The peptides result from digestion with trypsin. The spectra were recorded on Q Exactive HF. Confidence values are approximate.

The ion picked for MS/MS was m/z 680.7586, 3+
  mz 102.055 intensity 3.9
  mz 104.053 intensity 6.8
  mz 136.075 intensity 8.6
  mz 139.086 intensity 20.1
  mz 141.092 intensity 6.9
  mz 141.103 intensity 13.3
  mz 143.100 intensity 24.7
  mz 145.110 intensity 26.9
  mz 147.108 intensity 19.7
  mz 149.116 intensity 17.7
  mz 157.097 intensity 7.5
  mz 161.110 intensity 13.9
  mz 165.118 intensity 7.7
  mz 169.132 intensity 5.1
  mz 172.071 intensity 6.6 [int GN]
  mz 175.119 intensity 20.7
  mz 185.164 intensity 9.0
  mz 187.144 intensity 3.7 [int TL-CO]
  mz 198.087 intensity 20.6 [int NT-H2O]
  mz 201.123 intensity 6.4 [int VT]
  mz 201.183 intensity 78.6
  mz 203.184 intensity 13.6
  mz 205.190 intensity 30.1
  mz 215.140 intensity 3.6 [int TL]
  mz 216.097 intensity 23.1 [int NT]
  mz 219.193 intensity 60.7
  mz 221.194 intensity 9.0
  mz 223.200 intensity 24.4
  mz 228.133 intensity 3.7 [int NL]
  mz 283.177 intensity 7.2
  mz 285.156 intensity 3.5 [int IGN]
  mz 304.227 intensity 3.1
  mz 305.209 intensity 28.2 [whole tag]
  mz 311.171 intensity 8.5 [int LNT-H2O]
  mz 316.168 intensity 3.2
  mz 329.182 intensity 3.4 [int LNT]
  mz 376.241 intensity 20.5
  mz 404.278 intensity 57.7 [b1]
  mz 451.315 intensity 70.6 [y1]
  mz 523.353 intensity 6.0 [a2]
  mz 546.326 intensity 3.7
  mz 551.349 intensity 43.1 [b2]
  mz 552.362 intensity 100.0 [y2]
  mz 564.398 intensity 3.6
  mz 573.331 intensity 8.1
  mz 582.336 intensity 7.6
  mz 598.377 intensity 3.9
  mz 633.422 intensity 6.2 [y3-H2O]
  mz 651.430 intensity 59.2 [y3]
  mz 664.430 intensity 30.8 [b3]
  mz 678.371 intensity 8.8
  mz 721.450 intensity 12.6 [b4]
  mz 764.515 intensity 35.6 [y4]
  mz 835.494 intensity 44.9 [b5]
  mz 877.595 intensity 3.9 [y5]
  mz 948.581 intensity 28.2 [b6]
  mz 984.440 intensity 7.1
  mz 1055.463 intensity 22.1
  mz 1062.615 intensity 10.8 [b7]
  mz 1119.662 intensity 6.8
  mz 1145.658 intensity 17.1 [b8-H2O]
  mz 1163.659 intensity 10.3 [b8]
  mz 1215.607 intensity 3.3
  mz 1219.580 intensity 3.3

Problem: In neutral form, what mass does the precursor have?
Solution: 2039.254 Da, which is the difference m/z − 1.00728 multiplied by 3.

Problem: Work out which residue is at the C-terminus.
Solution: Lysine (K)

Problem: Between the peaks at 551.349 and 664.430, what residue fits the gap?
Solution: The two peaks differ by 113.081; this matches leucine or isoleucine (L/I), residue mass 113.084.

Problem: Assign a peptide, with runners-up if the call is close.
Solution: (itraq8)-VFIGNLNTLLVTK(itraq8)
How sure: 0.99
Close rivals: -

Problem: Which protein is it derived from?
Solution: Zgc:55733 (A0A3Q1EMY6), residues 30 to 42; it is shared, with other genes numbering 1.

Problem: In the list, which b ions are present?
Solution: b1, b2, b3, b4, b5, b6, b7 and b8.

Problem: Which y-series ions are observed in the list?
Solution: y1, y2, y3, y4 and y5.

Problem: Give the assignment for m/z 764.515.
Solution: Peak at m/z 764.515, assigned y4: the last 4 residues (LVTK), charge 1+.